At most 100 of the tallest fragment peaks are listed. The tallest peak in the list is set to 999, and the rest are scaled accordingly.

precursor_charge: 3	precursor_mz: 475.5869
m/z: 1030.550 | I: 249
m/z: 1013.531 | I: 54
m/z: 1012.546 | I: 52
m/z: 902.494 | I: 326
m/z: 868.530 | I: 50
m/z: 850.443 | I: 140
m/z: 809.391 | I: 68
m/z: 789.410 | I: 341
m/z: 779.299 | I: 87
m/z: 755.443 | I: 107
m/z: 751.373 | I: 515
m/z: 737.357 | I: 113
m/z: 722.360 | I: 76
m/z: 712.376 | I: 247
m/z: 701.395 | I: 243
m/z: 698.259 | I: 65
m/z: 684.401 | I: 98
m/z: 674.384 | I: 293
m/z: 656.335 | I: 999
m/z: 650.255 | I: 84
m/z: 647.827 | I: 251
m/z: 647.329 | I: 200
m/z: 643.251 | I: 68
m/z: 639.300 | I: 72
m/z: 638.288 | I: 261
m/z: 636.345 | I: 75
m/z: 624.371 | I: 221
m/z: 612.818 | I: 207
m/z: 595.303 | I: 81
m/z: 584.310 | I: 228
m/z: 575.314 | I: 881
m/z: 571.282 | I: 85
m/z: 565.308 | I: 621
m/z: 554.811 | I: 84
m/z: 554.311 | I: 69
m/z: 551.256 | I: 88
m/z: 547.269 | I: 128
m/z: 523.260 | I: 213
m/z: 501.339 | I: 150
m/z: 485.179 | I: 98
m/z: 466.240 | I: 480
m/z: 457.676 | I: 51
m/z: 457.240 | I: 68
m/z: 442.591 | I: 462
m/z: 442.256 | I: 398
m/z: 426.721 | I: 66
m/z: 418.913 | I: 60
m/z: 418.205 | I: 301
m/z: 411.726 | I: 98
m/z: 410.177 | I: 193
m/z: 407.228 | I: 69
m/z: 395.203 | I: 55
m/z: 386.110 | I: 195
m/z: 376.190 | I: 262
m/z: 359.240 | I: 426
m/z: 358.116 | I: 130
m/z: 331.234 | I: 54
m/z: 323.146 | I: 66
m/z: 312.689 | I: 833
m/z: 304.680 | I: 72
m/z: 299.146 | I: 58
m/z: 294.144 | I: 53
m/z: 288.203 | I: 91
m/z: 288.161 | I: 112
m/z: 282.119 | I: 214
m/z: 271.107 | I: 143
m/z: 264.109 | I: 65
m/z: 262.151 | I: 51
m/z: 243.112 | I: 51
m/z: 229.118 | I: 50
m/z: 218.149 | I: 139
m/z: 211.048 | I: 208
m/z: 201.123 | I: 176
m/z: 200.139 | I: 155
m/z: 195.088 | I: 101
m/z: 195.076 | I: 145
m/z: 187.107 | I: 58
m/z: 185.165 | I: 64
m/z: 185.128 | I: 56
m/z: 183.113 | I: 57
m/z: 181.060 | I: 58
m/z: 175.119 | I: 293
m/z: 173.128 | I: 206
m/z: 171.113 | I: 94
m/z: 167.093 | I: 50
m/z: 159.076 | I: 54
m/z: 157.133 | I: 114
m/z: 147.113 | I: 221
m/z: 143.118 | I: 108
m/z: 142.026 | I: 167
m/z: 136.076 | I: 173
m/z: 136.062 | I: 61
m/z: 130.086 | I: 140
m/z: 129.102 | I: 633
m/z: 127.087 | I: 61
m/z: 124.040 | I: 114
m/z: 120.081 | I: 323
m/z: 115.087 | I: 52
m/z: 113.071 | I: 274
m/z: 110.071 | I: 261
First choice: ISGHQLDVTDALR
Probability: 99%
Mods: none
Molecular formula: C60H101N19O21
Theoretical neutral mass: 1423.7419 Da
Matched intensity: 42%
Backbone bonds with an ion: 11 of 12
Source protein: Ribosome hibernation promoting factor (PA4463, Q9HVV5)
Peptide ends: one end was not made by the enzyme
Residues the ladder does not order: T9-D10
Matched peaks: 175.119 y(1), 288.203 y(2), 359.240 y(3), 575.314 y(5), 288.161 y(5)^2, 674.384 y(6), 789.410 y(7), 902.494 y(8), 1030.550 y(9), 584.310 y(10)^2, 612.818 y(11)^2, 656.335 y(12)^2, 201.123 b(2), 395.203 b(4), 523.260 b(5), 636.345 b(6), 751.373 b(7), 376.190 b(7)^2, 850.443 b(8), 457.240 y(4)-NH3, 1012.546 y(9)-H2O, 1013.531 y(9)-NH3, 647.329 y(12)-H2O^2, 647.827 y(12)-NH3^2, 183.113 b(2)-H2O, 173.128 a(2), 264.109 int SGH-H2O, 282.119 int SGH, 323.146 int GHQ, 410.177 int SGHQ, 110.071 imm H

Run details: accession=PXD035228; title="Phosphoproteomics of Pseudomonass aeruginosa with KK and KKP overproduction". Source species: Pseudomonas aeruginosa PAO1. Sample details: strain: PAO1; genotype: overexpression of pfkA-pfkB-pfpC (KKP) from pHERD20T; treatment: L-arabinose induction; medium: LB with ampicillin. Enzyme used for proteolysis: trypsin. The instrument was Q Exactive HF, and the fragmentation method was HCD.